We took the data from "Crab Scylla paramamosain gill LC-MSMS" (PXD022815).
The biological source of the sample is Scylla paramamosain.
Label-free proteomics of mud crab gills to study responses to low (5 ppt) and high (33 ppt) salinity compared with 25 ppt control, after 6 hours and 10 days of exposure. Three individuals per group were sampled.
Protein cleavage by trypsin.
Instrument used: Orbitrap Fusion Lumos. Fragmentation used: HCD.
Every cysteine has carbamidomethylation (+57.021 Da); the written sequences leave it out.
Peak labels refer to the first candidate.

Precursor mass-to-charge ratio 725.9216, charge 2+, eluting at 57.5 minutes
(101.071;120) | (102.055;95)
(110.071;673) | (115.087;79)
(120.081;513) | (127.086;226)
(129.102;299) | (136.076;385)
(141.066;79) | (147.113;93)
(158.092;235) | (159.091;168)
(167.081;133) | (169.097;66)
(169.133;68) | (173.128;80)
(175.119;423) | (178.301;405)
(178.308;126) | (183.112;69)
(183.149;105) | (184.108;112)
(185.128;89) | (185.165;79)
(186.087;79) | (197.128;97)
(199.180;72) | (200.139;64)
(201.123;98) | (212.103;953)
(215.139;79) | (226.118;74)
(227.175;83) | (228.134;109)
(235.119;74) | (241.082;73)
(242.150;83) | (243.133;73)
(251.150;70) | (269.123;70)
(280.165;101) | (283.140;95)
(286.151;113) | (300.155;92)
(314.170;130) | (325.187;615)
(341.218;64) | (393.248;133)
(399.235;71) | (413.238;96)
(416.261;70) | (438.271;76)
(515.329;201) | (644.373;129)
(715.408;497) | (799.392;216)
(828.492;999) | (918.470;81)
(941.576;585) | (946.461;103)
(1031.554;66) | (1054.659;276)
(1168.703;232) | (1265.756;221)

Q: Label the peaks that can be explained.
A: 175.119 y1, 416.261 y3, 515.329 y4, 644.373 y5, 715.408 y6, 828.492 y7, 941.576 y8, 1054.659 y9, 1168.703 y10, 1265.756 y11, 186.087 b2, 283.140 b3, 286.151 y2-NH3, 399.235 y3-NH3, 158.092 a2, 300.155 internal AEV, 314.170 internal LAE, 325.187 internal PNL, 341.218 internal NLI, 413.238 internal LAEV, 438.271 internal PNLI, 101.071 imm. Q, 102.055 imm. E

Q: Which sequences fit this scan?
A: NAPNLILAEVLQR (0.99)